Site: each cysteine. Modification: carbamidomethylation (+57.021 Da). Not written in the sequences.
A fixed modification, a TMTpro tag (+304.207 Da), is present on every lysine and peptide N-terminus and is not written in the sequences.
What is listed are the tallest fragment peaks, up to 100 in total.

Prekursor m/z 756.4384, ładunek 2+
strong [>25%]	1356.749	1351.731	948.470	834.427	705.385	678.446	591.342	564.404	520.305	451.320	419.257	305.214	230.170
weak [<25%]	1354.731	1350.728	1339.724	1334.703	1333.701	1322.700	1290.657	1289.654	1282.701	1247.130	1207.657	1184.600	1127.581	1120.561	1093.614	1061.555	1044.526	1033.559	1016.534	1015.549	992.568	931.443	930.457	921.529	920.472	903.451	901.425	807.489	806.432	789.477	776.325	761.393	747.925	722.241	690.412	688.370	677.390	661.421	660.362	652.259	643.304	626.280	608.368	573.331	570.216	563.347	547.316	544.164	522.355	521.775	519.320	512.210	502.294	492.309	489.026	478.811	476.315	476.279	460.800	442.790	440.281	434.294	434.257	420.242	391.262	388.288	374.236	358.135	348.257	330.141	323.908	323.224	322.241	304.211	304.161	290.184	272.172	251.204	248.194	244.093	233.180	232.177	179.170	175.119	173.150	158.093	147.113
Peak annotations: 451.320 = y1 +K, 564.404 = y2 +I, 678.446 = y3 +N, 807.489 = y4 +E, 921.529 = y5 +N, 992.568 = y6 +A, 1093.614 = y7 +T, 547.316 = y7++, 419.257 = b1 +N, 520.305 = b2 +T, 591.342 = b3 +A, 705.385 = b4 +N, 834.427 = b5 +E, 948.470 = b6 +N, 1061.555 = b7 +I, 434.294 = y1-NH3, 661.421 = y3-NH3, 789.477 = y4-H2O, 502.294 = b2-H2O, 573.331 = b3-H2O, 930.457 = b6-H2O, 931.443 = b6-NH3, 1044.526 = b7-NH3, 391.262 = a1, 492.309 = a2, 563.347 = a3, 677.390 = a4, 806.432 = a5, 920.472 = a6, 1033.559 = a7, 747.925 = parent-NH3++, 244.093 = internal-NE, 358.135 = internal-NEN, 305.214 = cleaved tag
Proposed peptide: NTANENIK
Conf.: confident
PTMs: only the fixed ones | Elemental formula: C52[13C]14H112N14[15N]4O21 | Error: +1.5 ppm | Intensity explained: 60% | Bonds covered: 7 of 7 | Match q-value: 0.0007 | Protein match: Rho GTPase-activating protein 20 (Arhgap20, Q6REY9) | Precursor neutral mass: 1510.862 Da | Residues whose order the peaks leave open: none

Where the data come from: Species: Rattus norvegicus. Peptides were generated by digestion with trypsin. Which instrument and fragmentation? Orbitrap Fusion and HCD.